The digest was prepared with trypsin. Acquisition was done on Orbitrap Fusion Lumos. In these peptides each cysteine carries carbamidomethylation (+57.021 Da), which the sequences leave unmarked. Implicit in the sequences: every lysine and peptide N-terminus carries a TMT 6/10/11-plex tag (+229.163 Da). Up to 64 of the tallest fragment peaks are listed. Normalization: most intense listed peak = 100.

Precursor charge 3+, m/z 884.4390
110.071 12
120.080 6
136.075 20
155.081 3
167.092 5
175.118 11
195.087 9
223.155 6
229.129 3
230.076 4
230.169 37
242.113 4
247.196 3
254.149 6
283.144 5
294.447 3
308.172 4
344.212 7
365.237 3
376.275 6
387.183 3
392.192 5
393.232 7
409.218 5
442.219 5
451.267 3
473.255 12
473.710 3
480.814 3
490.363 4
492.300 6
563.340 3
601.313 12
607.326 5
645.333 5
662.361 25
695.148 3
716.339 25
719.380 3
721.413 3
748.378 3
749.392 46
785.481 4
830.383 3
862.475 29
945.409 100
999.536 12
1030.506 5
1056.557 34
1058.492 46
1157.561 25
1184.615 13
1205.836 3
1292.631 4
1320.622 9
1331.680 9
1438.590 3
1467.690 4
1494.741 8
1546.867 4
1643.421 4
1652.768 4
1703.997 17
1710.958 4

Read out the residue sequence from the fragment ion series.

The uncharged mass of the precursor at m/z 884.4390 (3+) is 2650.295 Da.

The y series goes from the C-terminus, and its starting value is water plus a proton (19.018):
y1 175.118: +156.100 = R
y3 409.218: +234.100 = perhaps A + Y, or F + S, or H + P (order unknown)
y ion 662.361: +253.143 = perhaps P + R (order unknown)
y ion 749.392: +87.031 = S
y ion 862.475: +113.083 = L/I
y ion 999.536: +137.061 = H
y ion 1056.557: +57.021 = G
y ion 1184.615: +128.058 = Q
y ion 1331.680: +147.065 = F
y ion 1494.741: +163.061 = Y
Step from the last y ion to MH+: 1156.56 = a gap, left open

The b-ion series, read from the N-terminus, with a start of 1.007 (one proton):
b1 344.212: +343.205 = N with the terminal +229.16
b2 473.255: +129.043 = E
b3 601.313: +128.058 = Q
b4 716.339: +115.026 = D
b ion 830.383: +114.044 = perhaps N, or G + G
b ion 945.409: +115.026 = D
b ion 1058.492: +113.083 = L/I
b ion 1157.561: +99.069 = V
b ion 1320.622: +163.061 = Y
b ion 1467.690: +147.068 = F
b ion 1652.768: +185.078 = perhaps A + N, or G + Q (order unknown)

These steps get as far as NEQD<gap 114.044>DLVYFQGHLS<gap 253.143><gap 234.100>R, leaving the gaps open. L is written for L/I.

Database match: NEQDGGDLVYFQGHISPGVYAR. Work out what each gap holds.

GG accounts for the 114.044 gap (calc. 114.043).
PGV accounts for the 253.143 gap (calc. 253.143).
YA accounts for the 234.100 gap (calc. 234.100).
Peptide mass: 2650.298 Da (calculated).

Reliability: 99%
Peak labels: 110.071 -> immonium H | 120.080 -> immonium F | 136.075 -> immonium Y | 155.081 -> internal PG | 167.092 -> internal GH-CO | 175.118 -> y(1) | 195.087 -> internal GH | 229.129 -> y(2)-NH3 | 230.076 -> internal DGG | 230.169 -> intact tag | 242.113 -> internal SPG | 254.149 -> internal PGV | 308.172 -> internal GHI | 344.212 -> b(1) | 392.192 -> y(3)-NH3 | 409.218 -> y(3) | 473.255 -> b(2) | 601.313 -> b(3) | 645.333 -> y(6)-NH3 | 662.361 -> y(6) | 716.339 -> b(4) | 749.392 -> y(7) | 830.383 -> b(6) | 862.475 -> y(8) | 945.409 -> b(7) | 999.536 -> y(9) | 1056.557 -> y(10) | 1058.492 -> b(8) | 1157.561 -> b(9) | 1184.615 -> y(11) | 1292.631 -> a(10) | 1320.622 -> b(10) | 1331.680 -> y(12) | 1467.690 -> b(11) | 1494.741 -> y(13) | 1652.768 -> b(13)